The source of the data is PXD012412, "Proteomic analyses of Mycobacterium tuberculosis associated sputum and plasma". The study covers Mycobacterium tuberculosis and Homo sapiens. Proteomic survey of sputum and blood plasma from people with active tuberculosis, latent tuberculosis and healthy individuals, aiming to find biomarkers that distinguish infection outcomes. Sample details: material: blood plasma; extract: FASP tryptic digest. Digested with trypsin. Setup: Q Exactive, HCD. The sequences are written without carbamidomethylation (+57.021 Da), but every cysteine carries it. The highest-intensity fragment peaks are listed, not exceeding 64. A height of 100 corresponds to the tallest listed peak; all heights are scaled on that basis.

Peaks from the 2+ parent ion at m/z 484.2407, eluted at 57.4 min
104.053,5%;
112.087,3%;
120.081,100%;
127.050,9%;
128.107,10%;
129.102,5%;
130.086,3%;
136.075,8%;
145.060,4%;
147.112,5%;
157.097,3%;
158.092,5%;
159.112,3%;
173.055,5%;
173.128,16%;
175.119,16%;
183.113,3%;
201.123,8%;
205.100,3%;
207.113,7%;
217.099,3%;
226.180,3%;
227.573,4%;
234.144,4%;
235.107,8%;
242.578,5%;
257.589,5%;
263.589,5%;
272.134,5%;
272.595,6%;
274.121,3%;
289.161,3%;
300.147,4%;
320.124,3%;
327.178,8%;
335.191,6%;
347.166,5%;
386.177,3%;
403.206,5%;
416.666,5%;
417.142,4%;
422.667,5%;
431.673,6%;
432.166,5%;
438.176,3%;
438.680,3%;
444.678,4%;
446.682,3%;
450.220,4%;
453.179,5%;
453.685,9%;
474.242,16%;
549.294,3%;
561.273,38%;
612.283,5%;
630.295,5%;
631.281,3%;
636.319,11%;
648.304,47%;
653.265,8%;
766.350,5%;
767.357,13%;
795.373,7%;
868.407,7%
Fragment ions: 147.112 [y1]; 234.144 [y2]; 335.191 [y3]; 450.220 [y4]; 636.319 [y6]; 767.357 [y7]; 868.407 [y8]; 201.123 [b2]; 129.102 [y1-H2O]; 130.086 [y1-NH3]; 217.099 [y4-NH3(2+)]; 183.113 [b2-H2O]; 173.128 [a2]; 104.053 [imm M]
Match: VTMSVDTSK (confident)
Elemental formula: C39H70N10O16S | Calculated monoisotopic mass: 966.4692 Da | Precursor mass error: -2.4 ppm | Share of listed intensity explained: 18% | Bond coverage: 7 of 8 | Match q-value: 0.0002 | Protein: Immunoglobulin heavy variable 4-28 (IGHV4-28, A0A0C4DH34) | Protein positions: 87-95 | Measured neutral mass: 966.467 Da | Stretches of unproven order: S4-V5
Further peaks fit a co-eluting peptide: GDFSSANNR (2+), giving 173.055 [b2]; 175.119 [y1]; 289.161 [y2]; 320.124 [b3]; 403.206 [y3]; 474.242 [y4]; 561.273 [y5]; 648.304 [y6]; 795.373 [y7]